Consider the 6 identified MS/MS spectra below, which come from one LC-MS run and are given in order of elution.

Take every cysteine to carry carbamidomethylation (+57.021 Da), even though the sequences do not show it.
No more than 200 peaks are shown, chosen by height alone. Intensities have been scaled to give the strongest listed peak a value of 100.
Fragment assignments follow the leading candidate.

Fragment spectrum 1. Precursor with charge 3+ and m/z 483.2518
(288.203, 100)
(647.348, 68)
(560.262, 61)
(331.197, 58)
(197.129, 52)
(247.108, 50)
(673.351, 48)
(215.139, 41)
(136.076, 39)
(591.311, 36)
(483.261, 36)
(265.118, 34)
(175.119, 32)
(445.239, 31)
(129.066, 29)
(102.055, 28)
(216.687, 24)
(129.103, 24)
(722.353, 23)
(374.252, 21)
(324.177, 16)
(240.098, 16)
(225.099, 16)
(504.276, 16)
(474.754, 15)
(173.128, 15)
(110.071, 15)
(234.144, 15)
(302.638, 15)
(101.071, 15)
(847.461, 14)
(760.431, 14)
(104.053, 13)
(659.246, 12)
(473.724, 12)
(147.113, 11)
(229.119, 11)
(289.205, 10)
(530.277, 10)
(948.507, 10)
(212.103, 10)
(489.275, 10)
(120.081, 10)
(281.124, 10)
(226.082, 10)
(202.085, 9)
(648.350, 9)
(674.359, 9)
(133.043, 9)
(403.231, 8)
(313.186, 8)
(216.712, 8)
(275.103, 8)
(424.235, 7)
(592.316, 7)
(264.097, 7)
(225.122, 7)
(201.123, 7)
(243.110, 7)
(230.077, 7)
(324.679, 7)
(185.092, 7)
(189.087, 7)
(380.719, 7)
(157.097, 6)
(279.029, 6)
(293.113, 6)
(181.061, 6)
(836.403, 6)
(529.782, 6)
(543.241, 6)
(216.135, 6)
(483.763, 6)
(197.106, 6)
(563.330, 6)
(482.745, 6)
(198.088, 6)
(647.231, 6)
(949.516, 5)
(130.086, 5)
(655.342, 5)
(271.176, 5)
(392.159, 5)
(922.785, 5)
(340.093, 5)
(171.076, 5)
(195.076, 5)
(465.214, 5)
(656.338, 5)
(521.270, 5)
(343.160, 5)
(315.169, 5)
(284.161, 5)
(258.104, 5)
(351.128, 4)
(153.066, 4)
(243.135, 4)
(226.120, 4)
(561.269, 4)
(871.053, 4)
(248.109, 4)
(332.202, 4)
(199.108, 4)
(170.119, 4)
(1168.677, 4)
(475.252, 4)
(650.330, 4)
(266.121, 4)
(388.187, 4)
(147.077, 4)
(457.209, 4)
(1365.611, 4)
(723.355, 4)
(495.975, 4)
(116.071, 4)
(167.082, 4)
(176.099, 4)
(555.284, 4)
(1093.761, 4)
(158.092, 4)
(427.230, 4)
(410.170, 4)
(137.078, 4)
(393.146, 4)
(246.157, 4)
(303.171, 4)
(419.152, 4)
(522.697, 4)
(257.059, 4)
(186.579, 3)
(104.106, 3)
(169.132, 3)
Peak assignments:
  101.07 Q immonium
  102.06 a1
  158.09 y1-17
  175.12 y1
  215.14 a2
  225.12 b2-18
  243.14 b2
  246.16 y2
  315.17 y6-18^2
  324.18 y6^2
  324.68 y6^2+i
  374.25 y3
  380.72 y7^2
  424.24 y8^2
  474.75 y9^2
  475.25 y9^2+i
  489.28 y4
  529.78 y10-18^2
  530.28 y10-17^2
  647.35 y6
  648.35 y6+i
  760.43 y7
  847.46 y8
  948.51 y9
  949.52 y9+i
Best hit: EIEQTSISADKAR (firm)
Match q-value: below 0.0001

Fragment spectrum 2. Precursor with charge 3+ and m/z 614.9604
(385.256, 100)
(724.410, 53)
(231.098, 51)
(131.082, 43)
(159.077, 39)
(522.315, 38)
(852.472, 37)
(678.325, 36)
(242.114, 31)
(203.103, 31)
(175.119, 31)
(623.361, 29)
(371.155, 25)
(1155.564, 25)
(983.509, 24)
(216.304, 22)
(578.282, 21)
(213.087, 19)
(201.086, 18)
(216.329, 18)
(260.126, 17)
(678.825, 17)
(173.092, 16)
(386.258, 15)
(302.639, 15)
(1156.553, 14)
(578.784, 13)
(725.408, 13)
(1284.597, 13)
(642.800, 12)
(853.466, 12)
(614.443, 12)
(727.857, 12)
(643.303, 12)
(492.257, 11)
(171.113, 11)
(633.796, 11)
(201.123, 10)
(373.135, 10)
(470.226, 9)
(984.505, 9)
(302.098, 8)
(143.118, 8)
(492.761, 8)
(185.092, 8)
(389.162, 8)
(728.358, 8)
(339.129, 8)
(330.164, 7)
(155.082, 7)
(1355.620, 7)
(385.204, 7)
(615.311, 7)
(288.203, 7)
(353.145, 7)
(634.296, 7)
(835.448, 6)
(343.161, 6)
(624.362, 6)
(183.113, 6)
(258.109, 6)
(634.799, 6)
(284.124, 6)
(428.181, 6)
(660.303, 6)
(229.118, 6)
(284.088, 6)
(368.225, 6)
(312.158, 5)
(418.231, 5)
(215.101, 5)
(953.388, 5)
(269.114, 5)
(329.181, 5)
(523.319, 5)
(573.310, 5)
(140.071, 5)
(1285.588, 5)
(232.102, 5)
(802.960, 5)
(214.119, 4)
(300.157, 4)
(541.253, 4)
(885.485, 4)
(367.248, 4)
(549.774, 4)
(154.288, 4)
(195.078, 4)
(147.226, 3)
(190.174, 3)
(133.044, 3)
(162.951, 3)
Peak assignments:
  131.08 a2
  143.12 int. VA-28
  155.08 int. AT-18
  159.08 b2
  171.11 int. VA
  173.09 int. AT
  175.12 y1
  185.09 int. TT-18
  201.09 int. AE
  201.12 int. EV-28
  203.10 int. TT
  213.09 int. TE-18
  229.12 int. EV
  231.10 int. TE
  232.10 int. TE+i
  242.11 b3-18
  258.11 int. AEG
  260.13 b3
  284.09 int. EGD-18
  288.20 y2
  300.16 int. EVA
  302.10 int. EGD
  312.16 int. TEV-18
  330.16 int. TEV
  367.25 y3-18
  368.23 y3-17
  371.16 b4-18
  373.14 int. AEGD
  385.26 y3
  386.26 y3+i
  389.16 b4
  418.23 y7-17^2
  470.23 b5-18
  492.26 y8^2
  492.76 y8^2+i
  522.32 y4
  523.32 y4+i
  549.77 y9^2
  578.28 y10^2
  578.78 y10^2+i
  623.36 y5
  624.36 y5+i
  633.80 y11-18^2
  634.30 y11-18^2+i
  634.80 y11-18^2+2i
  642.80 y11^2
  643.30 y11^2+i
  678.33 y12^2
  678.83 y12^2+i
  724.41 y6
  725.41 y6+i
  727.86 y13^2
  728.36 y13^2+i
  835.45 y7-17
  852.47 y7
  983.51 y8
  984.51 y8+i
  1155.56 y10
  1284.60 y11
  1355.62 y12
Best hit: SATEVAEGDMQTTHPIR (firm)
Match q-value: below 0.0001

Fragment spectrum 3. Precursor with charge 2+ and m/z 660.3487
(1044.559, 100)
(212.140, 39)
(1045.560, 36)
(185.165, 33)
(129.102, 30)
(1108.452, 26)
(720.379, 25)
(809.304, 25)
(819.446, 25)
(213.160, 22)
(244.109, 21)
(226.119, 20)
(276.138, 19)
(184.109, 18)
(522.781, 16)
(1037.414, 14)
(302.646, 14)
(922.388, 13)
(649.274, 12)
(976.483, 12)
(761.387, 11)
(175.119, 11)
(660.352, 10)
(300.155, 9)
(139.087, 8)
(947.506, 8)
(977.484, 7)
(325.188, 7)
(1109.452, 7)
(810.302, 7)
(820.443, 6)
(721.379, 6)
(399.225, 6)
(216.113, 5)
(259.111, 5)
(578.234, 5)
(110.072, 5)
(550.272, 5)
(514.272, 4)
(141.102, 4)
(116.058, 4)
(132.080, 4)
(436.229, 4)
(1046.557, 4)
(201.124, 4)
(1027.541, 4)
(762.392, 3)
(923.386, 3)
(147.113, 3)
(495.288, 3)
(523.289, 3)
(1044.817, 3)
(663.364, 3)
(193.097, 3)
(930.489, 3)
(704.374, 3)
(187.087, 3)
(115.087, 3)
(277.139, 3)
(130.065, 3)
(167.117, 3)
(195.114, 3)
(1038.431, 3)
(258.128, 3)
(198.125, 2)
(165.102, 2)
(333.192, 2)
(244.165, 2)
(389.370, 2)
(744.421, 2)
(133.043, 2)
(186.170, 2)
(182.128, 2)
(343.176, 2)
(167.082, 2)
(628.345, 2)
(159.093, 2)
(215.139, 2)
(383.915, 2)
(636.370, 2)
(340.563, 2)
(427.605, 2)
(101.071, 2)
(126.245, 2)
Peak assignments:
  101.07 Q immonium
  175.12 y1
  212.14 b2-64
  258.13 b2-18
  259.11 b2-17
  276.14 b2
  277.14 b2+i
  325.19 int. PQV
  436.23 y4
  514.27 y10-17^2
  522.78 y10^2
  550.27 y5
  628.35 precursor-64^2
  660.35 precursor^2
  663.36 y6
  720.38 y7
  721.38 y7+i
  819.45 y8
  820.44 y8+i
  947.51 y9
  1027.54 y10-17
  1044.56 y10
  1045.56 y10+i
  1046.56 y10+2i
Best hit: M[Oxidation]KPQVGINGFGR (firm)
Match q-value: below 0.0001
Further peaks fit a co-eluting peptide: VLADICANCER (2+), giving b2 213.16, b4 399.23, y4 578.23, y5 649.27, y6 809.30, y7 922.39, y8 1037.41, y9 1108.45

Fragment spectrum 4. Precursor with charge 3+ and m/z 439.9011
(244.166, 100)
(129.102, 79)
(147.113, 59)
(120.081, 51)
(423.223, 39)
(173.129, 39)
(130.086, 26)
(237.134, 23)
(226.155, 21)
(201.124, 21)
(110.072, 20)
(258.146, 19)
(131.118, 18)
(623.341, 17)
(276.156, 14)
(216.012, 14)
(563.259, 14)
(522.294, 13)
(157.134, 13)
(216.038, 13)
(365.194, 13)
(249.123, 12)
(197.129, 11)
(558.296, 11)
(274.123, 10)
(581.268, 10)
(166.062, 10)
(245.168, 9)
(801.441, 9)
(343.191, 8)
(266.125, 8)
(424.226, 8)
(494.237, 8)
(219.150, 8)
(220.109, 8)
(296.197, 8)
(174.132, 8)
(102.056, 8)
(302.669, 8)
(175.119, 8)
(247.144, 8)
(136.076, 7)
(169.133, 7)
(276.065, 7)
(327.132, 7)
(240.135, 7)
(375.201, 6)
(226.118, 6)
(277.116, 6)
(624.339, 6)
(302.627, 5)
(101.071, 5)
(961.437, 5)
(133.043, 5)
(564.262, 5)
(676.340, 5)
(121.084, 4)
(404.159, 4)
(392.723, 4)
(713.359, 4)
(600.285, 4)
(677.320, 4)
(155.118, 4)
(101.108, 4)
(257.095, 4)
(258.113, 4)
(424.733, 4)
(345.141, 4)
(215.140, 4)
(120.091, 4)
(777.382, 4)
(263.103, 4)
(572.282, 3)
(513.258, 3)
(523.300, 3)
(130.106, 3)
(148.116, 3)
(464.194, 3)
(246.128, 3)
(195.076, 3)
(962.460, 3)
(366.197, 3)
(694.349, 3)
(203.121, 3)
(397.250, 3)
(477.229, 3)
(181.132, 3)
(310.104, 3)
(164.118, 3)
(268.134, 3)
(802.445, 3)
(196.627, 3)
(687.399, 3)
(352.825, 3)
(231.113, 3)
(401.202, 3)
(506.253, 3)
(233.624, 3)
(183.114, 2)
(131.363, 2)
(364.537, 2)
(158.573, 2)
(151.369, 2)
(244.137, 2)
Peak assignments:
  101.07 Q immonium
  101.11 K immonium
  102.06 E immonium
  110.07 H immonium
  120.08 F immonium
  121.08 F immonium+i
  129.10 y1-18
  130.09 y1-17
  130.11 y1-18+i
  147.11 y1
  148.12 y1+i
  237.13 b2
  258.15 y2-18
  276.16 y2
  327.13 int. QES-18
  345.14 int. QES
  365.19 b3
  366.20 b3+i
  423.22 y3
  424.23 y3+i
  494.24 b4
  522.29 y4
  523.30 y4+i
  563.26 b5-18
  564.26 b5-18+i
  581.27 b5
  623.34 y5
  624.34 y5+i
  676.34 b6-18
  677.32 b6-17
  694.35 b6
  777.38 b7-18
Best hit: VHQESLTVFEK via the M+1 peak (good); or LCDKPVVFDPK (speculative)
More than one sequence is compatible with the scan.

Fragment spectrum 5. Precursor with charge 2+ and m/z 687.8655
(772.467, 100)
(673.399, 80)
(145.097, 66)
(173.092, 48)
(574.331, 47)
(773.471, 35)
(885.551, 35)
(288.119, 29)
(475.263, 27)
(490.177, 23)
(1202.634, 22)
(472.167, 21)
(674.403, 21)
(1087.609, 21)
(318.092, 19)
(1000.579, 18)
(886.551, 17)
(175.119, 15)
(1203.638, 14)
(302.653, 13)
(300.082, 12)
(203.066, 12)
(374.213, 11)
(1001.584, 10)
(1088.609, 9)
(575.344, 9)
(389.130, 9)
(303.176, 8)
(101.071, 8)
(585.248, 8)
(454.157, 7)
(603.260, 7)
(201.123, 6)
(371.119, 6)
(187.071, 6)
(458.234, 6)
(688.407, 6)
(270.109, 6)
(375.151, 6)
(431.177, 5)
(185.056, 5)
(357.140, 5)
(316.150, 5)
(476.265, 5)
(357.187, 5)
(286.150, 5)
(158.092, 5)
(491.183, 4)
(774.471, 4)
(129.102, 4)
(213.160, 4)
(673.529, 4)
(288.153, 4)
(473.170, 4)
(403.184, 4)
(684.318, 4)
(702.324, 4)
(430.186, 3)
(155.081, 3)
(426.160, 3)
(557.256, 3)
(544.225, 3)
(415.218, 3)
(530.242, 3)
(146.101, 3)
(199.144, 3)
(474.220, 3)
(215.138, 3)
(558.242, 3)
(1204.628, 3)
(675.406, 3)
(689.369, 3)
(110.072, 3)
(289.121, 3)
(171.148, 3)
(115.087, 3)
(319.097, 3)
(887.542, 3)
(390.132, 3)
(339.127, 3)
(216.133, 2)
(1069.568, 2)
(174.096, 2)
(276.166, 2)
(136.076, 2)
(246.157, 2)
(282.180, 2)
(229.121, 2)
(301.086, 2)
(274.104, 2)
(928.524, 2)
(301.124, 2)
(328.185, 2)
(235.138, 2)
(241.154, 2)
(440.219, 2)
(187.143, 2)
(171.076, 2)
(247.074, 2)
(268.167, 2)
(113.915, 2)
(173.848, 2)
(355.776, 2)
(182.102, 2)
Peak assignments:
  145.10 a2
  146.10 a2+i
  155.08 b2-18
  158.09 y1-17
  171.15 int. VV-28
  173.09 b2
  174.10 b2+i
  175.12 y1
  185.06 int. DS-18
  187.07 int. AD
  199.14 int. VV
  201.12 int. VT
  203.07 int. DS
  213.16 int. IV
  246.16 y2
  270.11 b3-18
  274.10 int. ADS
  286.15 y3-17
  288.12 b3
  289.12 b3+i
  300.08 int. DSD-18
  301.09 int. DSD-18+i
  303.18 y3
  316.15 int. SDI
  318.09 int. DSD
  319.10 int. DSD+i
  328.19 int. DIV
  357.14 b4-18
  357.19 y4-17
  374.21 y4
  375.15 b4
  389.13 int. ADSD
  390.13 int. ADSD+i
  415.22 int. SDIV
  431.18 int. DSDI
  458.23 y5-17
  472.17 b5-18
  473.17 b5-18+i
  475.26 y5
  476.27 y5+i
  490.18 b5
  491.18 b5+i
  574.33 y6
  585.25 b6-18
  603.26 b6
  673.40 y7
  674.40 y7+i
  675.41 y7+2i
  684.32 b7-18
  702.32 b7
  772.47 y8
  773.47 y8+i
  774.47 y8+2i
  885.55 y9
  886.55 y9+i
  1000.58 y10
  1001.58 y10+i
  1087.61 y11
  1088.61 y11+i
  1202.63 y12
  1203.64 y12+i
Best hit: TADSDIVVVTAGAR (firm)
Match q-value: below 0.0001

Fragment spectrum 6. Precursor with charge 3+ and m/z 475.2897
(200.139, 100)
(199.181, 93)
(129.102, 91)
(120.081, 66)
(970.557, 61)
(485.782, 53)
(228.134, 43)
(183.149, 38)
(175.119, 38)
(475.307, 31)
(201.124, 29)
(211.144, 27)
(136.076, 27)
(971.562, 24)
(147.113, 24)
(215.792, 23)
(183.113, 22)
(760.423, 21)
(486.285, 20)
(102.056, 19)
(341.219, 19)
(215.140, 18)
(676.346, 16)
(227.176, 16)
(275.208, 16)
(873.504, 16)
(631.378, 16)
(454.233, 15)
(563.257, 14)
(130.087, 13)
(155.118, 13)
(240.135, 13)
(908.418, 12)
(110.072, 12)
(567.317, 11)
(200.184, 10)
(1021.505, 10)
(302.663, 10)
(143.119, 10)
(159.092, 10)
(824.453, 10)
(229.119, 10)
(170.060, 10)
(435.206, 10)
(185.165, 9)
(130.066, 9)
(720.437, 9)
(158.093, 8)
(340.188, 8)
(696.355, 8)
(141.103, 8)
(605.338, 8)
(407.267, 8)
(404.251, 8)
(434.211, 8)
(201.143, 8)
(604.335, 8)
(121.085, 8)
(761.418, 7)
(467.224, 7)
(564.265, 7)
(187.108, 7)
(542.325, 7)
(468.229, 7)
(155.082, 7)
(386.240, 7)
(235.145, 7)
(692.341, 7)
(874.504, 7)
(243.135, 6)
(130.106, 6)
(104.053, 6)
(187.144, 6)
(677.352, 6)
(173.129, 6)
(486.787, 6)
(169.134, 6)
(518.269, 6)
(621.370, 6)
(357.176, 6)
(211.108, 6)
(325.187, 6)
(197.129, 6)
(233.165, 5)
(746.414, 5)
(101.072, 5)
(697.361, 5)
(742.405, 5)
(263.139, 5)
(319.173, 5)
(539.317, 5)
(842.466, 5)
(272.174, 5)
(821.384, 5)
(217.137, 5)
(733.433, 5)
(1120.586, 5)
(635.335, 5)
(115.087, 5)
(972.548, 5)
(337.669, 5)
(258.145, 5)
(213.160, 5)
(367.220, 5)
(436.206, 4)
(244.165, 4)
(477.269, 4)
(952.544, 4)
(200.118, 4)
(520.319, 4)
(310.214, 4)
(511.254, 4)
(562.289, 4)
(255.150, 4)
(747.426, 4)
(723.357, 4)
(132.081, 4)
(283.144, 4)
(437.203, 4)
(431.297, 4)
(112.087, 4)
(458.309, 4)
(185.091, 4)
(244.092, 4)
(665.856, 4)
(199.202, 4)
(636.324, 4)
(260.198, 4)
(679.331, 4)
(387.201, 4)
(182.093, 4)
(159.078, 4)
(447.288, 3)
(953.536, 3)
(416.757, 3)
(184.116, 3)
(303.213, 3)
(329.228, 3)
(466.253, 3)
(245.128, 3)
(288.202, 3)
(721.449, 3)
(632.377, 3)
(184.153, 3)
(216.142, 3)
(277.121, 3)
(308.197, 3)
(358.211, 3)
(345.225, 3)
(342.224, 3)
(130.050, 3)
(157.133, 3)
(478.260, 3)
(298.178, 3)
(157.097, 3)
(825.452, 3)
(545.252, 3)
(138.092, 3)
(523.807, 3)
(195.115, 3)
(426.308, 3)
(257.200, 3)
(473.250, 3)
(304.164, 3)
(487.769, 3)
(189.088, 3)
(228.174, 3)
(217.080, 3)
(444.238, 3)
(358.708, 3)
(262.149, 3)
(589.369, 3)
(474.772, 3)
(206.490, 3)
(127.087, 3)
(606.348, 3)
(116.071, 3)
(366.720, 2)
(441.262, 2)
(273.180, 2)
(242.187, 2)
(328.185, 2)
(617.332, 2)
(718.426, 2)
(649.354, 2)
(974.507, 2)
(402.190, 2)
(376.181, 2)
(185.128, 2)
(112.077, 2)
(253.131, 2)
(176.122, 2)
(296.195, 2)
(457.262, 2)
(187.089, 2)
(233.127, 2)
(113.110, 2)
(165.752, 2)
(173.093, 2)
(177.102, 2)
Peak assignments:
  102.06 E immonium
  129.10 y1-18
  130.09 y1-17
  147.11 y1
  199.18 a2
  227.18 b2
  257.20 y2-18
  275.21 y2
  325.19 int. NLP
  340.19 int. PLE
  341.22 b3
  342.22 b3+i
  357.18 int. LEN
  386.24 y3-18
  404.25 y3
  454.23 int. PLEN
  477.27 y8-17^2
  485.78 y8^2
  486.29 y8^2+i
  486.79 y8^2+2i
  542.33 y9^2
  567.32 int. PLENI
  631.38 y5
  632.38 y5+i
  696.36 int. PLENIE
  697.36 int. PLENIE+i
  742.41 y6-18
  760.42 y6
  873.50 y7
  874.50 y7+i
  952.54 y8-18
  953.54 y8-17
  970.56 y8
  971.56 y8+i
Best hit: LINLPLENIEKK (firm)
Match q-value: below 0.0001

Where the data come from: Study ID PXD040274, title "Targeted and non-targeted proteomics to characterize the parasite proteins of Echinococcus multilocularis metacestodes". The specimen is from Echinococcus multilocularis. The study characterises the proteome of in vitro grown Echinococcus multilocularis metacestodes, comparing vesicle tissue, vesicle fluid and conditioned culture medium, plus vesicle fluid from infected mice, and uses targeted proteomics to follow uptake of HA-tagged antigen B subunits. Sample conditions: material: metacestode vesicle tissue; method: nanoLC C18, Q Exactive, data-dependent label-free. The digestion used trypsin. Spectra were acquired by HCD fragmentation.